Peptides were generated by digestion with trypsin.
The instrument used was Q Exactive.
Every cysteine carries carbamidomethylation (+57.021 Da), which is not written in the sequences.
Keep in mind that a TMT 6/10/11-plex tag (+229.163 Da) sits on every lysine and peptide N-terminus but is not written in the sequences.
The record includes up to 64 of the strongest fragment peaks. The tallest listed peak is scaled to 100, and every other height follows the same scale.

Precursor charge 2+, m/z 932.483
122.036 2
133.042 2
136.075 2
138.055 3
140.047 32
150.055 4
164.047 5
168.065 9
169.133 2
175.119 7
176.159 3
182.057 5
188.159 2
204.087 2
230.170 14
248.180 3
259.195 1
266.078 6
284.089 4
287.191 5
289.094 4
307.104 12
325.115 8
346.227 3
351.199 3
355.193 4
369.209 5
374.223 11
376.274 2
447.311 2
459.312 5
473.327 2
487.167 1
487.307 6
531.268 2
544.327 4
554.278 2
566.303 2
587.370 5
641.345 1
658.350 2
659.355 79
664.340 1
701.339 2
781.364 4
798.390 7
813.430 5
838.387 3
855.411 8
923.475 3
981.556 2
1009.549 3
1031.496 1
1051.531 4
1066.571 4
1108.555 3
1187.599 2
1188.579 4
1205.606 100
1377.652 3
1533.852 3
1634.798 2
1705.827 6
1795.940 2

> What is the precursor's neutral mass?
Take the m/z, subtract 1.00728, multiply what remains by 2, and you get 1862.951 Da.

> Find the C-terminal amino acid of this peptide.
Arginine [R].

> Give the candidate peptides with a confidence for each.
GSIGDPGPVGPPGPAGM(ox)R (good, 85%); or GSIGDPGPVGPP(ox)GPAGMR (speculative, 10%)
The peaks do not settle the modification site.

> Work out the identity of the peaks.
175.119 y1 +R, 701.339 y7, 798.390 y8 +P, 855.411 y9 +G, 1051.531 y11 +PV, 1108.555 y12 +G, 1205.606 y13 +P, 1377.652 y15 +GD, 287.191 b1 +G, 374.223 b2 +S, 487.307 b3 +I, 544.327 b4 +G, 659.355 b5 +D, 813.430 b7 +PG, 1009.549 b9 +PV, 1066.571 b10 +G, 781.364 y8-NH3, 838.387 y9-NH3, 1188.579 y13-NH3, 641.345 b5-H2O, 259.195 a1, 346.227 a2, 459.312 a3, 981.556 a9, 923.475 prec-H2O^2+, 351.199 internal PGPV, 230.170 whole tag

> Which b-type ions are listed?
b1, b2, b3, b4, b5, b7, b9 and b10.

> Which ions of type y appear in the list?
y1, y7, y8, y9, y11, y12, y13 and y15.

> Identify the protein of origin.
Laminin G domain-containing protein (NEMVEDRAFT_v1g205490, A7S1U8), residues 385 to 402 (not unique: other genes encoding it, 1).